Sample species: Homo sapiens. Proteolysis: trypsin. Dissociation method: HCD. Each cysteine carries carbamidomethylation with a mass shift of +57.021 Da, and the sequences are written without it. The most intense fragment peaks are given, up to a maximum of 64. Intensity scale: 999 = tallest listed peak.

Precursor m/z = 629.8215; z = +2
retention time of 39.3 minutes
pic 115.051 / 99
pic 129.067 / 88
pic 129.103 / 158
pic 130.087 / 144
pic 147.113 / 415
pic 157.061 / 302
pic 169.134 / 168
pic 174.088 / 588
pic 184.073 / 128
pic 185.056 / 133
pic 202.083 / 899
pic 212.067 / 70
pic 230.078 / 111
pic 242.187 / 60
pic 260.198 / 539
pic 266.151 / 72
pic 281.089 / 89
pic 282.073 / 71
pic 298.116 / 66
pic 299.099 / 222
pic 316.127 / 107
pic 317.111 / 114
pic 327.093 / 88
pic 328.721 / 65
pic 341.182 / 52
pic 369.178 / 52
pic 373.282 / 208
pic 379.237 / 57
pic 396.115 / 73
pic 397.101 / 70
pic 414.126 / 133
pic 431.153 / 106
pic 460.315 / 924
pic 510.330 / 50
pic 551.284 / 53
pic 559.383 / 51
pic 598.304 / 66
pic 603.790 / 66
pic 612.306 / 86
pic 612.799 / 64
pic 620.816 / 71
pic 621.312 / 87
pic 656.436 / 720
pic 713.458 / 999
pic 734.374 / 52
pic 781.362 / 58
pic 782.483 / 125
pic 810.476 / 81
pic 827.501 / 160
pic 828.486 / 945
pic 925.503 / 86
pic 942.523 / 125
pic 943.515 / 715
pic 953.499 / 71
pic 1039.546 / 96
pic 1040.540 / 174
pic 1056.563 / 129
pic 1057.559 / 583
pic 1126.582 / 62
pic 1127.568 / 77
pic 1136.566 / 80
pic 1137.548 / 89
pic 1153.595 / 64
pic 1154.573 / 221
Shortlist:
#1 NSNDN(+0.98)GPVSILK - 99%
Modified residues: deamidation on N5 | Calculated mass: 1257.6201 Da | Mass error: +6.6 ppm | Protein match: Protein inturned (INTU, Q9ULD6) | Stretches of unproven order: N1-S2
Ion assignments:
pic 115.051 / 99 = unassigned
pic 129.067 / 88 = unassigned
pic 129.103 / 158 = y1-18
pic 130.087 / 144 = y1-17
pic 147.113 / 415 = y1
pic 157.061 / 302 = unassigned
pic 169.134 / 168 = unassigned
pic 174.088 / 588 = a2
pic 184.073 / 128 = b2-18
pic 185.056 / 133 = b2-17
pic 202.083 / 899 = b2
pic 212.067 / 70 = unassigned
pic 230.078 / 111 = internal-ND
pic 242.187 / 60 = y2-18
pic 260.198 / 539 = y2
pic 266.151 / 72 = unassigned
pic 281.089 / 89 = unassigned
pic 282.073 / 71 = unassigned
pic 298.116 / 66 = b3-18
pic 299.099 / 222 = b3-17
pic 316.127 / 107 = b3
pic 317.111 / 114 = internal-SND
pic 327.093 / 88 = unassigned
pic 328.721 / 65 = y6^2
pic 341.182 / 52 = internal-GPVS
pic 369.178 / 52 = internal-N(+0.98)GPV
pic 373.282 / 208 = y3
pic 379.237 / 57 = unassigned
pic 396.115 / 73 = unassigned
pic 397.101 / 70 = unassigned
pic 414.126 / 133 = b4-17
pic 431.153 / 106 = b4
pic 460.315 / 924 = y4
pic 510.330 / 50 = internal-PVSIL
pic 551.284 / 53 = unassigned
pic 559.383 / 51 = y5
pic 598.304 / 66 = unassigned
pic 603.790 / 66 = unassigned
pic 612.306 / 86 = unassigned
pic 612.799 / 64 = unassigned
pic 620.816 / 71 = precursor-18^2
pic 621.312 / 87 = precursor-17^2
pic 656.436 / 720 = y6
pic 713.458 / 999 = y7
pic 734.374 / 52 = unassigned
pic 781.362 / 58 = unassigned
pic 782.483 / 125 = unassigned
pic 810.476 / 81 = y8-18
pic 827.501 / 160 = unassigned
pic 828.486 / 945 = y8
pic 925.503 / 86 = y9-18
pic 942.523 / 125 = unassigned
pic 943.515 / 715 = y9
pic 953.499 / 71 = unassigned
pic 1039.546 / 96 = y10-18
pic 1040.540 / 174 = unassigned
pic 1056.563 / 129 = unassigned
pic 1057.559 / 583 = y10
pic 1126.582 / 62 = y11-18
pic 1127.568 / 77 = y11-17
pic 1136.566 / 80 = unassigned
pic 1137.548 / 89 = unassigned
pic 1153.595 / 64 = unassigned
pic 1154.573 / 221 = unassigned